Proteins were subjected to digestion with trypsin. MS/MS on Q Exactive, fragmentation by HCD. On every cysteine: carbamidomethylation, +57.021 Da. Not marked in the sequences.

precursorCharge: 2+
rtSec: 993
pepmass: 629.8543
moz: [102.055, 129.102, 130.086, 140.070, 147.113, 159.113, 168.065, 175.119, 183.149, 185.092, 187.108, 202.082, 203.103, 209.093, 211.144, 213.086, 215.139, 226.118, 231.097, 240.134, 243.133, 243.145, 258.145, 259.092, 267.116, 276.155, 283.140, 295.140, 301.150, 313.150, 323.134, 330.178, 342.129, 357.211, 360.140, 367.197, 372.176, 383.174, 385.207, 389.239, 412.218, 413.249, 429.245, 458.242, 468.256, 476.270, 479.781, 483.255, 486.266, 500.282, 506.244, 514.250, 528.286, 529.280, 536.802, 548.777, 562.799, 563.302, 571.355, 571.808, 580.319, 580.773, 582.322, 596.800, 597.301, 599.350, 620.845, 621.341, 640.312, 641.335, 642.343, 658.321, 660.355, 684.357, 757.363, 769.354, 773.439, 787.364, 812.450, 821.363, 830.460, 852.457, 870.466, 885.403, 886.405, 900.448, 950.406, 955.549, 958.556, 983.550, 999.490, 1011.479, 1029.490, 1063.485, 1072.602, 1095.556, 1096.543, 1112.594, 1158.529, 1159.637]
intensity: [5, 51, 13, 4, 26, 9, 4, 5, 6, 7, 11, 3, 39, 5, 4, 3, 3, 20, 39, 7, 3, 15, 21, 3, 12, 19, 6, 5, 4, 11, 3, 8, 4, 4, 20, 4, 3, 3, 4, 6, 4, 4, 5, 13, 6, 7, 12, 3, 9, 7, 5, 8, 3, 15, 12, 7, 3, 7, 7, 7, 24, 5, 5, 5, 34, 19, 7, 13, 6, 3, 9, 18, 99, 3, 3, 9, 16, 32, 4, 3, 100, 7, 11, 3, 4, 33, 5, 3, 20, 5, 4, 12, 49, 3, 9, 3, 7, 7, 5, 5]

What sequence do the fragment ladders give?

The precursor at m/z 629.8543, charge 2+, has a neutral mass of 1257.694 Da.

y ions: C-terminus first, starting mass water plus a proton (19.018):
y1 147.113: +128.095 = K
y2 276.155: +129.042 = E
y3 389.239: +113.084 = L/I
y4 476.270: +87.031 = S
y5 563.302: +87.032 = S
y6 660.355: +97.053 = P
y7 773.439: +113.084 = L/I
y8 830.460: +57.021 = G
y9 958.556: +128.096 = K
y10 1072.602: +114.046 = N
y11 1159.637: +87.035 = S
Mass difference, last y ion to MH+: 99.06 = V

For the b series, read from the N-terminus and start from a proton (1.007):
b2 187.108: +186.101 = a gap consistent with S + V
b3 301.150: +114.042 = N
b4 429.245: +128.095 = K
b5 486.266: +57.021 = G
b6 599.350: +113.084 = L/I
b 870.466: +271.116 = a gap consistent with D + R
b 983.550: +113.084 = L/I
b 1112.594: +129.044 = E
Between the last b ion and the whole peptide (MH+ - H2O): 128.10 = K

Spectrum assigned to VSNKGLPSSIEK (calc. 1257.693 Da). Telling L from I takes more than these masses.

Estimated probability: 99%
Peak annotations:
imm E	102.055
y1-H2O	129.102
y1-NH3	130.086
y1	147.113
a2	159.113
int. LP-CO	183.149
int. PS	185.092
b2	187.108
int. SN	202.082
int. LP	211.144
int. IE-CO	215.139
int. IE	243.133
int. NK	243.145
y2-H2O	258.145
y2	276.155
b3-H2O	283.140
b3	301.150
int. SNK	330.178
int. LPSS	385.207
y3	389.239
b4-NH3	412.218
int. NKGL	413.249
b4	429.245
b5-H2O	468.256
y4	476.270
y9++	479.781
b5	486.266
int. PSSIE	514.250
y10-NH3++	528.286
y10++	536.802
y5	563.302
a6	571.355
y11-NH3++	571.808
y11++	580.319
b6-NH3	582.322
b6	599.350
precursor-H2O++	620.845
precursor-NH3++	621.341
y6-H2O	642.343
y6	660.355
y7	773.439
y8-H2O	812.450
y8	830.460
b9-H2O	852.457
b9	870.466
y9	958.556
b10	983.550
y10	1072.602
b11-NH3	1095.556
b11	1112.594
y11	1159.637